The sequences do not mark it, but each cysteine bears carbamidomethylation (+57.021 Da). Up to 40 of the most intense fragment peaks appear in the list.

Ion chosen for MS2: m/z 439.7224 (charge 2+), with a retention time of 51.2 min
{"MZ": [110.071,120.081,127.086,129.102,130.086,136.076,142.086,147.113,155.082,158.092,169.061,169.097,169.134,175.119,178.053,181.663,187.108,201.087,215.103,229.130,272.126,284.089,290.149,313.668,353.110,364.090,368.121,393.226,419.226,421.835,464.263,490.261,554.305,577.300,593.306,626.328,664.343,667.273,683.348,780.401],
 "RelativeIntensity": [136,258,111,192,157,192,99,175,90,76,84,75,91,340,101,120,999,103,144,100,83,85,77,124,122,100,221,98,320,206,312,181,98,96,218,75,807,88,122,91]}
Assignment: DVAEAFAR [0.99]
Cleavages seen: 5 of 7; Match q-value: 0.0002; From protein: Cobalamin-independent methionine synthase MetE C-terminal/archaeal domain-containing protein (Rv3015c, I6YAW3); Position in protein: 325-332; Residues the ladder does not order: D1-V2, F6-A7
Labelled peaks: 120.081 imm(F), 158.092 y(1)-NH3+, 175.119 y(1)+, 187.108 a(2)+, 201.087 int AE, 215.103 b(2)+, 229.130 y(2)-NH3+, 272.126 int AEA, 290.149 int AFA, 393.226 y(3)+, 464.263 y(4)+, 593.306 y(5)+, 664.343 y(6)+

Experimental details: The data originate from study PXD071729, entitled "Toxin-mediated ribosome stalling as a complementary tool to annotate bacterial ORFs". The material is from Mycobacterium tuberculosis H37Rv. The digest was prepared with trypsin. Instrument: Orbitrap Eclipse.